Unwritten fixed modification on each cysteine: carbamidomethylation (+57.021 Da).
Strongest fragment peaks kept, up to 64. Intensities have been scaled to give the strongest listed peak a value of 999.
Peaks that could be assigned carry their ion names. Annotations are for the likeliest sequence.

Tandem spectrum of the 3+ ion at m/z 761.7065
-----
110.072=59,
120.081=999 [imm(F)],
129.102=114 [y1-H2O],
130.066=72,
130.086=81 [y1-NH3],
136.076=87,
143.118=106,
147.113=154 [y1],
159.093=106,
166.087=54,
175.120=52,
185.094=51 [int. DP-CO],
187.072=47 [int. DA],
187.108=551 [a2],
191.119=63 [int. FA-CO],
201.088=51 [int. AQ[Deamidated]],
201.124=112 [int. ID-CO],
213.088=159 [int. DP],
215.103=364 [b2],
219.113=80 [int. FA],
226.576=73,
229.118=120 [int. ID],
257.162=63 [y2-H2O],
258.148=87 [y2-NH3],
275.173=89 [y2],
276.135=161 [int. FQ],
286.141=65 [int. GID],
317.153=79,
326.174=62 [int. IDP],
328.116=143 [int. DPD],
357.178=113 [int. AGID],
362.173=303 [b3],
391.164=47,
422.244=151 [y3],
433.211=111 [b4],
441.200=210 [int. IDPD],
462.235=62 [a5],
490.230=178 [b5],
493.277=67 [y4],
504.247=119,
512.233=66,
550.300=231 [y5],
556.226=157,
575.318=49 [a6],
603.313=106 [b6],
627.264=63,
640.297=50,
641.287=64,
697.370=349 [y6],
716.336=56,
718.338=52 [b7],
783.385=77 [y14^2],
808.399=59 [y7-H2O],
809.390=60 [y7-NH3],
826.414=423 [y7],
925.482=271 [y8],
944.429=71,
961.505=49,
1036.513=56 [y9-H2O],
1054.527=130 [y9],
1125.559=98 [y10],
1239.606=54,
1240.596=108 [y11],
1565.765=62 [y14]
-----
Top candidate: DVFAGIDPDLDAQ[Deamidated]VEFGAFQK
Confidence in the match: 0.95
Modified residues: deamidation on Q13
Elemental formula: C104H151N23O35
Calculated monoisotopic mass: 2282.0743 Da
Share of listed intensity explained: 82%
Bond coverage: 17 of 20
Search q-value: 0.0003
Protein: Photosystem II CP47 reaction center protein (psbB, P56777)
Location: 477-497
Organism: Arabidopsis thaliana
Neutral mass: 2282.098 Da
Order not shown by the fragments: D1-V2, P8-L10

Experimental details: Sampled organism(s): Arabidopsis thaliana. Recorded for this sample: strain: Col-0; genotype: wild type; treatment: 15N metabolic labelling. Protease used: trypsin. MS/MS on Orbitrap Exploris 240, fragmentation by HCD.